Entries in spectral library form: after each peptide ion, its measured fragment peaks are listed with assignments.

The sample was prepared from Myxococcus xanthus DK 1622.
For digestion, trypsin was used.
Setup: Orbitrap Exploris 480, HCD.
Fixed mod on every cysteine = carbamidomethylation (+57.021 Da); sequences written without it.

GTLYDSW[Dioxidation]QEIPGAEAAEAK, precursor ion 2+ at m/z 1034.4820
254.150	150	b3-H2O
272.161	28	b3
275.170	33	?
347.192	34	y3
360.158	28	?
362.203	173	?
392.181	29	internal LYD
407.229	26	a4
418.230	42	y4
429.234	62	?
435.221	20	b4
461.205	21	?
475.288	94	?
489.267	50	y5
497.234	22	internal PGAEAA
542.256	47	?
550.252	21	b5
560.273	93	?
563.208	24	internal SW[Dioxidation]QE
569.296	69	?
606.329	97	?
618.305	37	y6
626.278	39	?
655.348	36	?
673.358	94	?
678.237	22	?
697.307	56	?
700.331	86	?
735.373	58	?
742.379	37	?
746.375	52	y8
760.390	68	?
813.426	75	?
825.387	32	?
831.428	30	?
834.428	37	?
843.419	999	y9
843.631	23	?
888.446	35	?
954.385	38	?
956.504	121	y10
961.482	21	?
967.836	61	?
968.167	22	?
983.407	22	b8
1016.548	80	?
1067.486	30	?
1085.541	99	y11
1094.448	40	b9-H2O
1112.446	75	b9
1113.466	24	?
1179.557	46	?
1180.523	27	?
1196.584	37	y12-NH3
1197.559	34	?
1207.529	48	b10-H2O
1213.600	60	y12
1225.538	65	b10
1431.680	34	y13
1518.703	85	y14
1553.813	28	?
1633.745	116	y15
1634.727	63	?
1796.792	28	y16
Reliability: highly likely